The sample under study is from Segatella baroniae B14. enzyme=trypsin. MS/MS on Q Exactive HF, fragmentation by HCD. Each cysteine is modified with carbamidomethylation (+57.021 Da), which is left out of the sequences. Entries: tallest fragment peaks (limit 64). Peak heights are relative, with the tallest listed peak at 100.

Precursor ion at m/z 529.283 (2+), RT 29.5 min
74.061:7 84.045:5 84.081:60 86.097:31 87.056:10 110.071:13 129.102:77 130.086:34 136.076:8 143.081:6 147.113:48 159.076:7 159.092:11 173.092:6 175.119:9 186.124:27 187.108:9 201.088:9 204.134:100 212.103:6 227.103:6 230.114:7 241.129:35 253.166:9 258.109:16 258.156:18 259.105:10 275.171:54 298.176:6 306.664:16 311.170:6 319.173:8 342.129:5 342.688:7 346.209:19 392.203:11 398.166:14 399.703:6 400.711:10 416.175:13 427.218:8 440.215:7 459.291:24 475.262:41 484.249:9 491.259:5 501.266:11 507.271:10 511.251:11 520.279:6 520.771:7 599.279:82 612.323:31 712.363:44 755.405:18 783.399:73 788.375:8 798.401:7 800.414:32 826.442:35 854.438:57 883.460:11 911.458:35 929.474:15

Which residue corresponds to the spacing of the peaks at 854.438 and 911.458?
The two peaks differ by 57.020; this matches glycine (G), residue mass 57.021.

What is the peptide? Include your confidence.
TRPEDIAAGK [confident]

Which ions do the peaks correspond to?
74.061 a1, 84.045 imm. E-H2O, 84.081 imm. K-NH3, 86.097 imm. L/I, 129.102 y1-H2O, 130.086 y1-NH3, 143.081 int. AA, 147.113 y1, 186.124 y2-H2O, 187.108 y2-NH3, 204.134 y2, 227.103 int. PE, 241.129 b2-NH3, 258.156 b2, 275.171 y3, 342.129 int. PED, 346.209 y4, 392.203 b7++, 400.711 y8++, 459.291 y5, 484.249 b4, 520.279 p-H2O++, 520.771 p-NH3++, 599.279 b5, 712.363 b6, 755.405 a7, 783.399 b7, 800.414 y8, 826.442 a8, 854.438 b8, 883.460 a9, 911.458 b9

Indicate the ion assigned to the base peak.
The signal at m/z 204.134 is annotated y2: the last 2 residues (GK), charge 1+.

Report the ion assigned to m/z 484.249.
The signal at m/z 484.249 corresponds to b4, namely the first 4 residues (TRPE), charge 1+.

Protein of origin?
Uncharacterized protein (PBR_2085, D8DY49), residues 368 to 377.